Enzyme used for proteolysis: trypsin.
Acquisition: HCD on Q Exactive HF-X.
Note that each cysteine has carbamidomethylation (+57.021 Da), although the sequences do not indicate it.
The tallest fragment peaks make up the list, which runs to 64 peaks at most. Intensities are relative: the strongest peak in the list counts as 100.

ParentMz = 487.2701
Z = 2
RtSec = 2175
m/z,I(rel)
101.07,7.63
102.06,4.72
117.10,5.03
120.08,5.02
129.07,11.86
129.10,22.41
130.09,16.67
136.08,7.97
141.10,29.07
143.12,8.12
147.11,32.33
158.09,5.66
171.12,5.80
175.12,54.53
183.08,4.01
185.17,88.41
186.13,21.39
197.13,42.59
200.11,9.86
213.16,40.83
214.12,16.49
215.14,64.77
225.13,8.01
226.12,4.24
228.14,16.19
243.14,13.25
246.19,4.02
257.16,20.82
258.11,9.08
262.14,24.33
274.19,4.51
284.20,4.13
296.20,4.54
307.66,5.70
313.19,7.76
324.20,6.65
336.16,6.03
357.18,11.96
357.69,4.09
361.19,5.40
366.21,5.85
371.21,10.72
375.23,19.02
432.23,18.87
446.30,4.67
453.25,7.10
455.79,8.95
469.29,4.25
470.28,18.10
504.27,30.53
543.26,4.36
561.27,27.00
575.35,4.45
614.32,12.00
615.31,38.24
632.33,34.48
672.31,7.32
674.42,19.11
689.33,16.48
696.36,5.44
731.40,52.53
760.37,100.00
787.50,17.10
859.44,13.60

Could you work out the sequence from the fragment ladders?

The uncharged mass of the precursor at m/z 487.2701 (2+) is 972.526 Da.

Starting from water plus a proton (19.018), the y series reads from the C-terminus:
y1 147.11: +128.09 = K
y2 262.14: +115.03 = D
y3 375.23: +113.09 = L/I
y4 504.27: +129.04 = E
y5 632.33: +128.06 = Q
y6 731.40: +99.07 = V
Mass difference, last y ion to MH+: 242.13 = a gap, perhaps E + L/I, or K + N

What the steps support is <gap 242.13>VQELDK; they leave the rest open. Mass does not tell L from I, so L stands for either.

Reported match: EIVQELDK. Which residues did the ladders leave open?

242.13 Da is EI, whose residues add up to 242.127.
Whole peptide: calculated 972.513 Da, measured 972.526.

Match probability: 99%
Peaks accounted for: 147.11 is y1, 262.14 is y2, 375.23 is y3, 504.27 is y4, 632.33 is y5, 731.40 is y6, 366.21 is y6++, 243.14 is b2, 129.10 is y1-H2O, 130.09 is y1-NH3, 614.32 is y5-H2O, 615.31 is y5-NH3, 307.66 is y5-H2O++, 357.69 is y6-NH3++, 225.13 is b2-H2O, 324.20 is b3-H2O, 102.06 is a1, 215.14 is a2, 357.18 is internal VQE, 101.07 is immonium Q